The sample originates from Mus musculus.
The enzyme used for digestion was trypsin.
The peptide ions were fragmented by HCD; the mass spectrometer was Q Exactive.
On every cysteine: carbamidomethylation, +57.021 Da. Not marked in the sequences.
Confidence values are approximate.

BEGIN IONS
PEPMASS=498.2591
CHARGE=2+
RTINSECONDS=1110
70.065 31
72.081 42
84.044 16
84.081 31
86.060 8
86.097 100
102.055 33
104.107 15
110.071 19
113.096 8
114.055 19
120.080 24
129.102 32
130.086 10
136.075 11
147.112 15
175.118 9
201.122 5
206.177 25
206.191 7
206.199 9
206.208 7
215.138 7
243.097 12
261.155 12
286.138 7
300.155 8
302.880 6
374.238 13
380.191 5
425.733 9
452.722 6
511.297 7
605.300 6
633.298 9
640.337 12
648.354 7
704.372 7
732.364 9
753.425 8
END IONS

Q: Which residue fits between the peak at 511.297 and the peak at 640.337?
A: The gap equals 129.040 and corresponds to glutamate (E), which has a residue mass of 129.043.

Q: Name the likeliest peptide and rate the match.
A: (ac)-AELEHLGGK
Match confidence: 0.99

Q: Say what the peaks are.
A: 147.112 y(1), 261.155 y(3), 374.238 y(4), 511.297 y(5), 640.337 y(6), 753.425 y(7), 114.055 b(1), 243.097 b(2), 129.102 y(1)-H2O, 130.086 y(1)-NH3, 86.060 a(1), 380.191 internal-LEH, 84.044 imm(E-H2O), 84.081 imm(K-NH3), 86.097 imm(L/I), 102.055 imm(E), 110.071 imm(H)

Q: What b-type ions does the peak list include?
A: b1 and b2.

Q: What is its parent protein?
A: Protein phosphatase 1 regulatory subunit 12B (Ppp1r12b, Q8BG95), residues 2 to 10.